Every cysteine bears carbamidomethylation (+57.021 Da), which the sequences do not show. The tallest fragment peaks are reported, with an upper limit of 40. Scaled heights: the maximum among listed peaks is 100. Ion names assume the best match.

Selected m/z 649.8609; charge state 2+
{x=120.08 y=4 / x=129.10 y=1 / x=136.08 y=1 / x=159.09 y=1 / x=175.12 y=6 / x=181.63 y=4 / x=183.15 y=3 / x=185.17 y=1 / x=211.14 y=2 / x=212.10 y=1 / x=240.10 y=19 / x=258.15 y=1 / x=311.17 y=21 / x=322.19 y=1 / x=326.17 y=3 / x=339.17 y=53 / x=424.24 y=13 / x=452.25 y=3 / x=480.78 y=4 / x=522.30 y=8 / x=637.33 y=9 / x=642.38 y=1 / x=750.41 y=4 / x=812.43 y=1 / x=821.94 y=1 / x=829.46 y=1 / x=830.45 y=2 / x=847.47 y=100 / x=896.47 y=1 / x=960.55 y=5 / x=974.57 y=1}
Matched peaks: 847.47 (y7), 339.17 (b3), 311.17 (a3), 240.10 (b2), 424.24 (y7 2+), 637.33 (y5), 522.30 (y4), 175.12 (y1), 960.55 (y8), 750.41 (y6), 480.78 (y8 2+), 120.08 (imm(F)), 452.25 (b4), 183.15 (internal LP-CO), 326.17 (internal PLD), 211.14 (internal LP), 829.46 (y7-H2O), 322.19 (y2), 212.10 (a2)
Proposed sequence: [Gln->pyro-Glu]-QQVLPLDSIFR (0.99)
Error: +3.2 ppm
Intensity explained: 94%
Observed mass: 1297.707 Da
Stretches of unproven order: Q1-Q2, S8-I9

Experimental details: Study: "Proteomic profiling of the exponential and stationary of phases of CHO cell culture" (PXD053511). Source species: Cricetulus griseus. Sample details: strain: CHO-K1GS (non-antibody producing); material: cell pellet; medium: CD FortiCHO with 4 mM L-glutamine; treatment: cycloheximide before harvest; dose: 100 µg/ml for 5 min; time: 96 h (exponential phase). The proteins underwent trypsin digestion. Fragment spectra were generated by HCD and measured on Orbitrap Eclipse.